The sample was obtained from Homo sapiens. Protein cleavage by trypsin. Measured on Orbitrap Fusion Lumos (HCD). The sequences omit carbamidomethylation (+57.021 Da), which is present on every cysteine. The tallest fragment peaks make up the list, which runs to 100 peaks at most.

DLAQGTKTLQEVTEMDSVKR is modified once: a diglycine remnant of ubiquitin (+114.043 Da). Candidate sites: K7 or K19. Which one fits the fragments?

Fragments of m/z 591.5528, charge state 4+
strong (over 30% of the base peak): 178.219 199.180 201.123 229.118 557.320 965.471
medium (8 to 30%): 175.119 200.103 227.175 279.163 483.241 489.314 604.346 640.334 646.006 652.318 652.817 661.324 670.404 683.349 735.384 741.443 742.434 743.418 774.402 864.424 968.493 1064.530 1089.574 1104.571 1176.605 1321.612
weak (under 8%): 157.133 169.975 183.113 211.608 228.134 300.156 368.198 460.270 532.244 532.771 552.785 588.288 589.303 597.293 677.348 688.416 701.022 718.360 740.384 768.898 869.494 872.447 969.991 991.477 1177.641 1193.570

Supporting ion data: y8(2+) at 483.241, y6 at 735.384 and y7 at 864.424. Fit: K7, not K19. The answer is K7, corresponding to DLAQGTK[+114.0429]TLQEVTEMDSVKR.

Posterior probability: 99%
Peak labels: 201.123: a2, 965.471: y8, 229.118: b2, 864.424: y7, 652.817: y11-17(2+), 735.384: y6, 483.241: y8(2+), 661.324: y11(2+), 1064.530: y9, 489.314: y4, 968.493: y16(2+), 175.119: y1, 604.346: y5, 652.318: y11-18(2+), 646.006: y16(3+), 200.103: internal AQ, 597.293: y10(2+), 1193.570: y10, 300.156: b3, 718.360: y6-17, 532.771: y9(2+), 368.198: y6(2+), 588.288: y10-18(2+)